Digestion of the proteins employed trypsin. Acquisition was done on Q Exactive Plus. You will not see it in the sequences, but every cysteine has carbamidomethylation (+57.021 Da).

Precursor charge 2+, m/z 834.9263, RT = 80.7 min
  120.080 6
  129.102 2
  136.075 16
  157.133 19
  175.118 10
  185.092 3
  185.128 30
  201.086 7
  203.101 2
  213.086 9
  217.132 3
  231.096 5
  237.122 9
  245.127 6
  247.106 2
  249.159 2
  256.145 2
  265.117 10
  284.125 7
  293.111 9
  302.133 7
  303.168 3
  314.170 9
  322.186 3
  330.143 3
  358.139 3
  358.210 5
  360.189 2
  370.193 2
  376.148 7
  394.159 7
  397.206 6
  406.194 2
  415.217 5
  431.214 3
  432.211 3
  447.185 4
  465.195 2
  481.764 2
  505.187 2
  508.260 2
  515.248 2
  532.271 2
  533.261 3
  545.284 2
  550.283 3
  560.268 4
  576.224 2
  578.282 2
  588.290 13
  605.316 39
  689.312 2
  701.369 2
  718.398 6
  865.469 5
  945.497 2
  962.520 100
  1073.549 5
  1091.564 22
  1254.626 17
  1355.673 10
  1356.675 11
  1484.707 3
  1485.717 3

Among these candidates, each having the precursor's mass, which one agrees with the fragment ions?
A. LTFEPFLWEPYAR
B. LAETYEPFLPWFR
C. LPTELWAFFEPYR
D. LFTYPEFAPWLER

Candidate B. Matching b and y ions: 1 for A, 16 for B, 1 for C and 1 for D.

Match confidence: firm
Peak identities: 120.080 imm. F, 136.075 imm. Y, 157.133 a2, 175.118 y1, 185.128 b2, 201.086 internal AE, 203.101 internal ET-CO, 213.086 internal ET-H2O, 217.132 internal PF-CO, 231.096 internal ET, 237.122 internal TY-CO, 245.127 internal PF, 247.106 internal TY-H2O, 265.117 internal TY, 284.125 internal AET-H2O, 293.111 internal YE, 302.133 internal AET, 314.170 b3, 322.186 y2, 358.210 internal PFL, 376.148 internal ETY-H2O, 394.159 internal ETY, 397.206 b4-H2O, 415.217 b4, 465.195 internal AETY, 481.764 y7 2+, 508.260 y3, 550.283 a5, 560.268 b5-H2O, 578.282 b5, 588.290 y4-NH3, 605.316 y4, 689.312 b6-H2O, 701.369 y5-NH3, 718.398 y5, 865.469 y6, 945.497 y7-NH3, 962.520 y7, 1073.549 y8-H2O, 1091.564 y8, 1254.626 y9, 1355.673 y10, 1356.675 y10 isotope, 1484.707 y11, 1485.717 y11 isotope